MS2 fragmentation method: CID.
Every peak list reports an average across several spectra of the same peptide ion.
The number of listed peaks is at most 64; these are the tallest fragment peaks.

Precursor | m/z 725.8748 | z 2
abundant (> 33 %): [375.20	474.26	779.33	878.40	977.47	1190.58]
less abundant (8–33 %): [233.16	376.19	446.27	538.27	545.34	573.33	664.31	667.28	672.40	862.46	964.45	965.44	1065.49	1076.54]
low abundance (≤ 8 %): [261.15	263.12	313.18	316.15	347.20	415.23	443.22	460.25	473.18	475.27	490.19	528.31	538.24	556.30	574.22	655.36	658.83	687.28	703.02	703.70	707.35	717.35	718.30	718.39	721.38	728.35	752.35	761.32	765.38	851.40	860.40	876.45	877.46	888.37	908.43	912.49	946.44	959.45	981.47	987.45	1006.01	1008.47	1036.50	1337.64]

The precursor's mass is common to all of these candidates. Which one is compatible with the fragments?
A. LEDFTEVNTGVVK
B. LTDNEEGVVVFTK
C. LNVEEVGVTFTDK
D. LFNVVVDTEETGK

D. Matching the b and y ions to the spectrum gives 1 for A, 1 for B, 1 for C and 12 for D.

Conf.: 99%
Fragment annotation:
233.16	a2
261.15	b2
313.18	int. NVV
316.15	int. VDT
347.20	a3
375.20	b3
376.19	b3 isotope
446.27	a4
460.25	int. FNVV
474.26	b4
475.27	b4 isotope
545.34	a5
556.30	b5-NH3
573.33	b5
664.31	y6
672.40	b6
717.35	p-NH3^2
761.32	y7-H2O
779.33	y7
860.40	y8-H2O
878.40	y8
959.45	y9-H2O
977.47	y9
1076.54	y10
1190.58	y11
1337.64	y12